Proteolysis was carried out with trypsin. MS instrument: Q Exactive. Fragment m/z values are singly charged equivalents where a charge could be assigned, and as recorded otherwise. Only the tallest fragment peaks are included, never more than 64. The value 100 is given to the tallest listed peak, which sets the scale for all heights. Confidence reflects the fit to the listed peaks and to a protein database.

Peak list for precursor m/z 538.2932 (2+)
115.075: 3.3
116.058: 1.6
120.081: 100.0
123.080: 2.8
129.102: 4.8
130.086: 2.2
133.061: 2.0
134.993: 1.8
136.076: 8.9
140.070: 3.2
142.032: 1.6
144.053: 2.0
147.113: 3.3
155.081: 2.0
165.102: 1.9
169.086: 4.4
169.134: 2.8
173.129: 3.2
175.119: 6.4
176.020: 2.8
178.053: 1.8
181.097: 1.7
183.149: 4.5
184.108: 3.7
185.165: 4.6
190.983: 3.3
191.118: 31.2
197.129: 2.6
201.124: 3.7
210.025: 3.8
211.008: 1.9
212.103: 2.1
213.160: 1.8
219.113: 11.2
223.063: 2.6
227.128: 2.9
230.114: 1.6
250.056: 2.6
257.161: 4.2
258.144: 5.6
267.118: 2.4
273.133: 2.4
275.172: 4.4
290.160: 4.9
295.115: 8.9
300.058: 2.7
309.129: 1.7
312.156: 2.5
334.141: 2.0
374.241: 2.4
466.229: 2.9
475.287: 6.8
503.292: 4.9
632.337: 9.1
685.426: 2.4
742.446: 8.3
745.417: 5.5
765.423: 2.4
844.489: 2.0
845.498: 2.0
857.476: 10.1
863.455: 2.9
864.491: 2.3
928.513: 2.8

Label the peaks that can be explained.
{"y1+ +K": 147.113, "y2+ +Q": 275.172, "y3+ +V": 374.241, "y4+ +T": 475.287, "y6+ +PI": 685.426, "y7+ +G": 742.446, "y8+ +D": 857.476, "y9+ +A": 928.513, "b2+ +FA": 219.113, "b3+ +D": 334.141, "y1-H2O+": 129.102, "y1-NH3+": 130.086, "y2-H2O+": 257.161, "y2-NH3+": 258.144, "a2+": 191.118, "int GP": 155.081, "int TV-CO": 173.129, "int TV": 201.124, "immonium F": 120.081}

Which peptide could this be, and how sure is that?
FADGPITVQK (secure)

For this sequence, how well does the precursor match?
The mass error is +0.8 ppm, as the calculated m/z is 538.2928.

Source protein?
Pyruvate kinase (Synpcc7942_0098, Q31S39), residues 83 to 92.

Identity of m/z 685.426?
m/z 685.426 is y6+: the last 6 residues (PITVQK), charge 1+.